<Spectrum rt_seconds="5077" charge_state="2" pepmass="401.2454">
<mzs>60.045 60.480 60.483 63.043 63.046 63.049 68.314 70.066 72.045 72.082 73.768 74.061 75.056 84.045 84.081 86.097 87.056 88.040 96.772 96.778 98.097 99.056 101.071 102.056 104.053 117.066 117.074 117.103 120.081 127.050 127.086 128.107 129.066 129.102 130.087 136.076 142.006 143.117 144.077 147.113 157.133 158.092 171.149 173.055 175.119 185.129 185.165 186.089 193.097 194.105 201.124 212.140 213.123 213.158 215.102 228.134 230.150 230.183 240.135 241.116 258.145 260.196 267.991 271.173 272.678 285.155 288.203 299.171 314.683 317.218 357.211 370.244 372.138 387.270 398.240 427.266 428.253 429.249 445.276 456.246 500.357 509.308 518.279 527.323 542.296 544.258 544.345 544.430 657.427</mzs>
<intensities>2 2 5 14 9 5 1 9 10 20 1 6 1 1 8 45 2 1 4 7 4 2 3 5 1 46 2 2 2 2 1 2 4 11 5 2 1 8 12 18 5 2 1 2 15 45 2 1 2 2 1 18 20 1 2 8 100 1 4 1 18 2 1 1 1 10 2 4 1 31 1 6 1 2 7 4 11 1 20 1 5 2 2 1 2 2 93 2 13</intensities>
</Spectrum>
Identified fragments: immonium S (60.045) | immonium V (72.082) | immonium Q-NH3 (84.045) | immonium K-NH3 (84.081) | immonium L/I (86.097) | immonium Q (101.071) | a_1 (117.066) | y_1-H2O (129.102) | y_1-NH3 (130.087) | y_1 (147.113) | internal-QG-CO (158.092) | internal-LV-CO (185.165) | internal-QG (186.089) | internal-LV (213.158) | internal-VQ (228.134) | a_2 (230.150) | b_2-H2O (240.135) | b_2 (258.145) | y_2 (260.196) | y_5 2+ (272.678) | internal-VQG (285.155) | internal-QGL (299.171) | y_3 (317.218) | b_3 (357.211) | internal-LVQG (398.240) | y_4-H2O (427.266) | y_4-NH3 (428.253) | y_4 (445.276) | y_5-NH3 (527.323) | b_5 (542.296) | y_5 (544.345) | y_6 (657.427)
Suggested sequence: (cam)-SLVQGLK
Confidence in the match: high
Alternatives: none
Mods: carbamidomethylation on the N-terminus; Chemical formula: C35H64N10O11; Precursor error: +0.8 ppm; Explained intensity: 65%; Bonds covered: 6 of 6; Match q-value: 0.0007; Measured neutral mass: 800.476 Da

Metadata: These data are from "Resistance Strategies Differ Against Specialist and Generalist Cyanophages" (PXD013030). Conditions of this sample: organism: Synechococcus; treatment: cyanophage infection. The peptides result from digestion with trypsin. Instrument: Q Exactive, HCD.